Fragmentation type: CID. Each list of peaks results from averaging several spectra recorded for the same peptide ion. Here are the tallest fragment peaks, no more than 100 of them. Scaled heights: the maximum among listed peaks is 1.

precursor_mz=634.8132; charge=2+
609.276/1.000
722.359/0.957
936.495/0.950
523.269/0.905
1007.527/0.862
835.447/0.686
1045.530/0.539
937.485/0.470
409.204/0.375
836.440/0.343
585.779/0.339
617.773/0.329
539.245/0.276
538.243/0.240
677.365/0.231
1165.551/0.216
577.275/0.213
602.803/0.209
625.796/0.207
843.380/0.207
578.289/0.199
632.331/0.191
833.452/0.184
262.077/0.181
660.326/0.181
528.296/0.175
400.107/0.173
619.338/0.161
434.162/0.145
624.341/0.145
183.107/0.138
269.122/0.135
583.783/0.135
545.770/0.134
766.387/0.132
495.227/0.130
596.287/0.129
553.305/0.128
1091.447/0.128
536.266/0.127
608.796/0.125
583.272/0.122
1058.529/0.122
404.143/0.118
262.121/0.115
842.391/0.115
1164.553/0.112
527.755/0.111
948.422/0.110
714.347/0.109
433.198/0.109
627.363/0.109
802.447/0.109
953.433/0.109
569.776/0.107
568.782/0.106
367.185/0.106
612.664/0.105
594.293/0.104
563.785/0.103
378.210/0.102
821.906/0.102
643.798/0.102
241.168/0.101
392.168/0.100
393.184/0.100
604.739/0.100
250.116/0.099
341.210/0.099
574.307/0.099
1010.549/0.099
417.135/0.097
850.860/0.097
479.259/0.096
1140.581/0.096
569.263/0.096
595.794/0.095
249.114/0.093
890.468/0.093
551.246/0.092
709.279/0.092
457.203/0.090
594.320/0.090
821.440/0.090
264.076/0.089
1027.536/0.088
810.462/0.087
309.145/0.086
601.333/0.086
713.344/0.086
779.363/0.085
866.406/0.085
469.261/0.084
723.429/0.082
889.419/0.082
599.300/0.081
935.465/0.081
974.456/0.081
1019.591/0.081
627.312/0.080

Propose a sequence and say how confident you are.
NM[Oxidation]ATLLAEFDK
P(correct): 99%

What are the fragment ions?
262.077 -> b2, 269.122 -> b3-CH4SO, 392.168 -> y3-NH3, 409.204 -> y3, 417.135 -> b4-NH3, 433.198 -> M[Oxidation]ATL internal, 434.162 -> b4, 538.243 -> y4, 568.782 -> y10-H2O++, 569.263 -> y10-NH3++, 602.803 -> parent-CH4SO++, 609.276 -> y5, 625.796 -> parent-H2O++, 632.331 -> a6, 660.326 -> b6, 713.344 -> b7-H2O, 714.347 -> b7-NH3, 722.359 -> y6, 835.447 -> y7, 836.440 -> y7 13C, 842.391 -> b8-H2O, 843.380 -> b8-NH3, 936.495 -> y8, 937.485 -> y8 13C, 1007.527 -> y9

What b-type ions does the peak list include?
b2, b4 and b6.

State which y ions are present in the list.
y3, y4, y5, y6, y7, y8 and y9.